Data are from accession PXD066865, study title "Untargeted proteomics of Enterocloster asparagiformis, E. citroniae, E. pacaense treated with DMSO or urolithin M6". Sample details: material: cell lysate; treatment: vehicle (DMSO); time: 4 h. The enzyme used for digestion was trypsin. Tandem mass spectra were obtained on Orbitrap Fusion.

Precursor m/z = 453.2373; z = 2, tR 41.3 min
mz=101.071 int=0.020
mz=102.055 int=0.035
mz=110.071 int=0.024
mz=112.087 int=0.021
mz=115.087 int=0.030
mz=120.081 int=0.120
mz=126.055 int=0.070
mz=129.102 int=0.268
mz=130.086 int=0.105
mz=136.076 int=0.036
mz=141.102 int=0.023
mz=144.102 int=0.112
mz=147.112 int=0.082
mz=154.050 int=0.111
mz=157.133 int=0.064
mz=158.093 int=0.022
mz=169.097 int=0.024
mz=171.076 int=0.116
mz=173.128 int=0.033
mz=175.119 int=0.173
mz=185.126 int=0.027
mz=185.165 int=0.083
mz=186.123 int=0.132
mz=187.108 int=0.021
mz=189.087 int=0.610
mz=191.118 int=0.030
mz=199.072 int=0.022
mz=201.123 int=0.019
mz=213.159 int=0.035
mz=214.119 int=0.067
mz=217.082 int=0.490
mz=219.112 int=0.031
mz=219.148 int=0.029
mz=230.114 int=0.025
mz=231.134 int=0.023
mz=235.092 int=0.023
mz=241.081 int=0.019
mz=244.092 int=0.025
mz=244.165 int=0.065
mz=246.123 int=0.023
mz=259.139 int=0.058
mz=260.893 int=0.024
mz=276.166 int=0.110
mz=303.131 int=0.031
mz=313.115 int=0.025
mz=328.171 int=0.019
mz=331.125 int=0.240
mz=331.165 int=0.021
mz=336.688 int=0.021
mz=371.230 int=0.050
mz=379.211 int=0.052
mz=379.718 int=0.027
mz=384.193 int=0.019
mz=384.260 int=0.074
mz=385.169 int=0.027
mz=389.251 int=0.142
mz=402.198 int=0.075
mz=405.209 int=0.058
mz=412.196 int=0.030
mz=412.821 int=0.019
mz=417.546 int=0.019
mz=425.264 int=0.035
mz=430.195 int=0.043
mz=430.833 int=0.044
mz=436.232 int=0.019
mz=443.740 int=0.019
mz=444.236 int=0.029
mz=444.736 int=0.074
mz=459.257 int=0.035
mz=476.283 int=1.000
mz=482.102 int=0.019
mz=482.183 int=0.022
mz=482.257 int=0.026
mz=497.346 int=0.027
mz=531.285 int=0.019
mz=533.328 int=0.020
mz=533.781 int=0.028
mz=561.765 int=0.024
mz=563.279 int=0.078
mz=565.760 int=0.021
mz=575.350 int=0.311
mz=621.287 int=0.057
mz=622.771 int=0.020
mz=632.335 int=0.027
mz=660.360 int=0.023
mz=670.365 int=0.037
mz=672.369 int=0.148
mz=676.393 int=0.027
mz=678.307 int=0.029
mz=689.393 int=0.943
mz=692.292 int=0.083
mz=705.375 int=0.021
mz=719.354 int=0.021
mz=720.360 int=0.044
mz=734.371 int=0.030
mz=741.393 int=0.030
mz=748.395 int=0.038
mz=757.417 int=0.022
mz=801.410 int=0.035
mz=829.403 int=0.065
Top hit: SENVSITR
Estimated confidence: 99%
Next best: none close
Formula: C36H64N12O15; Share of listed intensity explained: 62%; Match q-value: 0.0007; Precursor neutral mass: 904.460 Da; Order taken from the database: S1-E2
Peaks accounted for: 476.283 y4 | 689.393 y6 | 189.087 a2 | 217.082 b2 | 575.350 y5 | 331.125 b3 | 175.119 y1 | 672.369 y6-NH3 | 389.251 y3 | 186.123 internal NV-CO | 276.166 y2 | 402.198 a4 | 214.119 internal NV | 259.139 y2-NH3 | 430.195 b4 | 801.410 y7-NH3 | 459.257 y4-NH3 | 102.055 imm E | 173.128 internal SI-CO | 303.131 a3 | 444.236 parent-H2O^2 | 244.092 internal EN | 313.115 b3-H2O | 169.097 internal VS-H2O | 199.072 b2-H2O | 158.093 y1-NH3 | 187.108 internal VS | 112.087 imm R-NH3 | 336.688 y6-NH3^2 | 201.123 internal SI